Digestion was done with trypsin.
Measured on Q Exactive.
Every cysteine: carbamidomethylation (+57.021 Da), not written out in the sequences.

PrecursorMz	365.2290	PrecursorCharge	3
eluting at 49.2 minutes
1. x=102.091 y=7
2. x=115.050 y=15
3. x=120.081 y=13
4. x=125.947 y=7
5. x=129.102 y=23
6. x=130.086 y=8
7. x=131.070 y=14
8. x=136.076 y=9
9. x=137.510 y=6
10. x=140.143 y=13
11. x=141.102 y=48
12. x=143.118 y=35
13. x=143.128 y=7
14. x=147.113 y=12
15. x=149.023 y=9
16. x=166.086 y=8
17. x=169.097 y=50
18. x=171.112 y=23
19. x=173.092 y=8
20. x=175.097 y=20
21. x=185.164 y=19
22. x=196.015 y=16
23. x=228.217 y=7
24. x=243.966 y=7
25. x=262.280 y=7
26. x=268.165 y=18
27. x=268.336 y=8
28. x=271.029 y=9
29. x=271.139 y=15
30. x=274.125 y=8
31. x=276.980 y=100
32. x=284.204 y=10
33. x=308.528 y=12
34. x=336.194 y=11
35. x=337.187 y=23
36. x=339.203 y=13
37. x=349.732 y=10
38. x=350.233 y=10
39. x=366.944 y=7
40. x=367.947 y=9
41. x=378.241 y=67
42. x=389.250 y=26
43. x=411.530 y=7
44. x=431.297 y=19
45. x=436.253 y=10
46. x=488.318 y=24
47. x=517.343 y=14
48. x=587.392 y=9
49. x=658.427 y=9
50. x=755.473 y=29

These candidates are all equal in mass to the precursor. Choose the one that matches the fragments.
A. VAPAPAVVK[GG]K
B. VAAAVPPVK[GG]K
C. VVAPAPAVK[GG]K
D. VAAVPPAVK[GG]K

A, which is VAPAPAVVK[GG]K. Matches among the b and y ions: 11 for A, 4 for B, 3 for C and 4 for D.

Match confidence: confident
What each peak is:
ion	m/z
y6(2+)	378.241
a2	143.118
y6	755.473
y2	389.250
y3	488.318
b2	171.112
internal APAP	337.187
y1-H2O	129.102
b3	268.165
b4	339.203
y1	147.113
y8(3+)	308.528
b5	436.253
y4	587.392
y5	658.427
y1-NH3	130.086